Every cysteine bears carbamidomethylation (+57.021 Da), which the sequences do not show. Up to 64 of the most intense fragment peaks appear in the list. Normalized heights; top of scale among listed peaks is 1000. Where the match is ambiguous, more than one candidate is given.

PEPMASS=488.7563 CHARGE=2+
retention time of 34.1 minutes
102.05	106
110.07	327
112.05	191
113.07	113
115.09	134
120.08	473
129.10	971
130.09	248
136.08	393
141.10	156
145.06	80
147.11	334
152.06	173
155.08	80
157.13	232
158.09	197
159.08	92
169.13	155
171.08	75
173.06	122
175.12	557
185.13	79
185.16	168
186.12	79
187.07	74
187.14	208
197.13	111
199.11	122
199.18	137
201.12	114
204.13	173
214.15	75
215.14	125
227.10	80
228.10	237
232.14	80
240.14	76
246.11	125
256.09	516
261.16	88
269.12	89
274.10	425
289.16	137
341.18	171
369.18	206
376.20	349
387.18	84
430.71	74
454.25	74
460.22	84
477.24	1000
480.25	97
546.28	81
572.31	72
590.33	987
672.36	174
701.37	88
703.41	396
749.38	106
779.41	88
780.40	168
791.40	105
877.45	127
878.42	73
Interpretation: DGTLLTSGGR
Certainty: very high, 99%
Alternative assignments: none in contention
Formula: C39H69N13O16
Precursor error: -0.5 ppm
Bonds covered: 8 of 9
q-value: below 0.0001
Species: Cupriavidus metallidurans
Precursor neutral mass: 975.498 Da
Identified fragments:
102.05	106 <unassigned>
110.07	327 <unassigned>
112.05	191 <unassigned>
113.07	113 <unassigned>
115.09	134 <unassigned>
120.08	473 <unassigned>
129.10	971 <unassigned>
130.09	248 <unassigned>
136.08	393 <unassigned>
141.10	156 <unassigned>
145.06	80 <a2>
147.11	334 <unassigned>
152.06	173 <unassigned>
155.08	80 <unassigned>
157.13	232 <unassigned>
158.09	197 <y1-NH3>
159.08	92 <internal-GT>
169.13	155 <unassigned>
171.08	75 <unassigned>
173.06	122 <b2>
175.12	557 <y1>
185.13	79 <unassigned>
185.16	168 <unassigned>
186.12	79 <unassigned>
187.07	74 <unassigned>
187.14	208 <internal-TL-CO>
197.13	111 <internal-TL-H2O>
199.11	122 <unassigned>
199.18	137 <unassigned>
201.12	114 <unassigned>
204.13	173 <unassigned>
214.15	75 <unassigned>
215.14	125 <internal-TL>
227.10	80 <unassigned>
228.10	237 <unassigned>
232.14	80 <y2>
240.14	76 <unassigned>
246.11	125 <a3>
256.09	516 <b3-H2O>
261.16	88 <unassigned>
269.12	89 <unassigned>
274.10	425 <b3>
289.16	137 <y3>
341.18	171 <unassigned>
369.18	206 <b4-H2O>
376.20	349 <y4>
387.18	84 <b4>
430.71	74 <unassigned>
454.25	74 <unassigned>
460.22	84 <y5-NH3>
477.24	1000 <y5>
480.25	97 <prec-NH3++>
546.28	81 <unassigned>
572.31	72 <y6-H2O>
590.33	987 <y6>
672.36	174 <unassigned>
701.37	88 <unassigned>
703.41	396 <y7>
749.38	106 <unassigned>
779.41	88 <unassigned>
780.40	168 <unassigned>
791.40	105 <unassigned>
877.45	127 <unassigned>
878.42	73 <unassigned>

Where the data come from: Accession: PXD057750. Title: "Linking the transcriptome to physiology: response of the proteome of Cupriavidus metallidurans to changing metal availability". Material from Cupriavidus metallidurans CH34 was analysed. Recorded for this sample: medium: Tris-buffered mineral salt medium with sodium gluconate. Protein digestion was performed with trypsin. The instrument was Orbitrap Exploris 480, and the fragmentation method was HCD.